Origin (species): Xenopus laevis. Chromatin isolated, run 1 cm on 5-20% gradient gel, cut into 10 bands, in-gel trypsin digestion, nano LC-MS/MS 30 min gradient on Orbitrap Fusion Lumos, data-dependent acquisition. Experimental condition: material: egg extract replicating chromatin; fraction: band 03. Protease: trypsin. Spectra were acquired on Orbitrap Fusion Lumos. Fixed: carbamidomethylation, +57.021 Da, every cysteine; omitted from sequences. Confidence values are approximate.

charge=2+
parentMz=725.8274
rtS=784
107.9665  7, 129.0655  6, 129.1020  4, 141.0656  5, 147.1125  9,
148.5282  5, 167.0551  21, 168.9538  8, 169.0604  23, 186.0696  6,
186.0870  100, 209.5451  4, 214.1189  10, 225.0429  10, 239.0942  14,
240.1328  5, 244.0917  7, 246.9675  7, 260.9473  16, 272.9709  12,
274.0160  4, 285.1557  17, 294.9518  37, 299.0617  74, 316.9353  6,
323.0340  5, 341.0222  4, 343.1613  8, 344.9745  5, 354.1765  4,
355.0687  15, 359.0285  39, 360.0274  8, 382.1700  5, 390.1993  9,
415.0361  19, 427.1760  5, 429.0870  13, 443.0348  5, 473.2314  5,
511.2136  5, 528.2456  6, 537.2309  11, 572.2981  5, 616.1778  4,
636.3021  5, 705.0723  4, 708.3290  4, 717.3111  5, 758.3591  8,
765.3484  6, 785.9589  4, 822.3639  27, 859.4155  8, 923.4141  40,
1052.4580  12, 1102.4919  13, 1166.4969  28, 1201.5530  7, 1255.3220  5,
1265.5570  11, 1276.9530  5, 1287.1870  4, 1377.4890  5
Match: GQVNETGEVM[Oxidation]NEK (confidence 99%)
Molecular formula: C57H95N17O25S
Intensity explained: 42%
Bond coverage: 10 of 12
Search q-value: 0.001
Order taken from the database: G1-Q2, N11-E12
Explained peaks: 147.11 [y1], 390.20 [y3], 537.23 [y4], 636.30 [y5], 765.35 [y6], 822.36 [y7], 923.41 [y8], 1052.46 [y9], 1166.50 [y10], 1265.56 [y11], 186.09 [b2], 285.16 [b3], 528.25 [b5], 129.10 [y1-H2O], 859.42 [y8-CH4SO], 169.06 [b2-NH3], 382.17 [b4-NH3], 511.21 [b5-NH3], 717.31 [parent-NH3²⁺], 343.16 [internal-VNE]